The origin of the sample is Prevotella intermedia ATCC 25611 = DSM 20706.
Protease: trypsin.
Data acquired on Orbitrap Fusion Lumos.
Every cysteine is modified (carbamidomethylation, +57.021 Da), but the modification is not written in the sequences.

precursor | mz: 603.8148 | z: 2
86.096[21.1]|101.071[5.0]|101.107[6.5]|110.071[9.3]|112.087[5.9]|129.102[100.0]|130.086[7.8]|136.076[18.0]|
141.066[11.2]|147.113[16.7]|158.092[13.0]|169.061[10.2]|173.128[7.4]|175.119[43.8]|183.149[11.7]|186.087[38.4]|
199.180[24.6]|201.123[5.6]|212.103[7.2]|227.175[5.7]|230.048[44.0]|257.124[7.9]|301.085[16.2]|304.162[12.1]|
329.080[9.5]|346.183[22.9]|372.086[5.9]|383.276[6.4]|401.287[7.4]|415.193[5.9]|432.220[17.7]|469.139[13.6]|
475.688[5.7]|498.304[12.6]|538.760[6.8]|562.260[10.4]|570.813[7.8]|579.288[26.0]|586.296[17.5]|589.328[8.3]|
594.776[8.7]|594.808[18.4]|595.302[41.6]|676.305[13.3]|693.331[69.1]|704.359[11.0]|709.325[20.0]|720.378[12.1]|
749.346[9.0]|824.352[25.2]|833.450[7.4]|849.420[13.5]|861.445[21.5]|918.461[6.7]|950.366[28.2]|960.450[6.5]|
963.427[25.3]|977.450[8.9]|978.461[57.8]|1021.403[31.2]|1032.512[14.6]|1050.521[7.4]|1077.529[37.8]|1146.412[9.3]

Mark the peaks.
175.119: y1+; 346.183: y3+; 562.260: y5+; 709.325: y6+; 824.352: y7+; 227.175: b2+; 383.276: b3+; 498.304: b4+; 861.445: b7+; 918.461: b8+; 1032.512: b9+; 158.092: y1-NH3+; 963.427: y8-NH3+; 538.760: y9-NH3++; 199.180: a2+; 833.450: a7+; 594.808: precursor-H2O++; 595.302: precursor-NH3++; 86.096: L/I immonium; 112.087: R-NH3 immonium

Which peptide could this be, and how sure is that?
LIRDFSEGNR - very strong, 99%
Probable co-eluting peptide: KVEENNFGIR (2+, m/z 603.31): 720.378: y6+; 849.420: y7+; 978.461: y8+; 1077.529: y9+